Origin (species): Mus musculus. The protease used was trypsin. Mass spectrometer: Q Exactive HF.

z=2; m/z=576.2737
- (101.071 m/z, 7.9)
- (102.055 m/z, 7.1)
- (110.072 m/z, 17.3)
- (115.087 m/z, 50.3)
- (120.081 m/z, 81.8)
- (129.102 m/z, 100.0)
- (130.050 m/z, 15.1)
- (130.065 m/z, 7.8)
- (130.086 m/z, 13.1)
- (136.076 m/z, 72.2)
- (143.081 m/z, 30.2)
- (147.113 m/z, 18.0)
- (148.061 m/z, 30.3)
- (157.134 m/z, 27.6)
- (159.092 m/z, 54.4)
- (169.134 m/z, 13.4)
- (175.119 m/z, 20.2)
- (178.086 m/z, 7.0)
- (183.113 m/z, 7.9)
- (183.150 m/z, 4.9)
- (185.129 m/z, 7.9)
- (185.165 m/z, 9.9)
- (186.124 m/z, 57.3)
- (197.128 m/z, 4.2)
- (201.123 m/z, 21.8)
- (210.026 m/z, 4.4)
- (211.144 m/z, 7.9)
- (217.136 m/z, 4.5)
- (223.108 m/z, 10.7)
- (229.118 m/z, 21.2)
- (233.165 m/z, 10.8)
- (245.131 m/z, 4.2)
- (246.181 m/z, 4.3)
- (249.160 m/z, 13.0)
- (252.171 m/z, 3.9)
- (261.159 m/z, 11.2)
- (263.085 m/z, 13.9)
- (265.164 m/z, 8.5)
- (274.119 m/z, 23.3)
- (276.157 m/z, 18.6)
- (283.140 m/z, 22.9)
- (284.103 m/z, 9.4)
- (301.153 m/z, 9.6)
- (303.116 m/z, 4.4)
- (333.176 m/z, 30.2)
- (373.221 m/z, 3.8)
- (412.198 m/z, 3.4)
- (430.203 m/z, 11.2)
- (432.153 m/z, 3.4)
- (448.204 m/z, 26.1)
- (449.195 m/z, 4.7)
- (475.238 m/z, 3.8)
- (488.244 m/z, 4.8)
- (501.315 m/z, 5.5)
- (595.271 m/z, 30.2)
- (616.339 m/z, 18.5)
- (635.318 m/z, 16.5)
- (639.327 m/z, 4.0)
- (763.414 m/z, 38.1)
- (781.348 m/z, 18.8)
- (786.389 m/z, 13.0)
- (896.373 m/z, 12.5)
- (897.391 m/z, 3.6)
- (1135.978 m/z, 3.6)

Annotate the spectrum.
148.06: y1 +E, 276.16: y2 +K, 333.18: y3 +G, 448.20: y4 +D, 595.27: y5 +F, 781.35: y6 +W, 896.37: y7 +D, 143.08: b2 +AA, 130.05: y1-H2O, 115.09: a2, 301.15: internal DGK, 102.06: immonium E, 120.08: immonium F, 159.09: immonium W

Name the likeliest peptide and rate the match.
AAIDWFDGKE (99%)

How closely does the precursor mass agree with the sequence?
Taking 576.2720 as the calculated m/z, the error equals +2.9 ppm.

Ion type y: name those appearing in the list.
y1, y2, y3, y4, y5, y6 and y7.

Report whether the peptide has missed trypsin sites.
missed=1; after K9.

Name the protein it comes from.
RNA-binding protein FUS (Fus, P56959), residues 342 to 351; the same sequence is also encoded elsewhere (other genes: 3).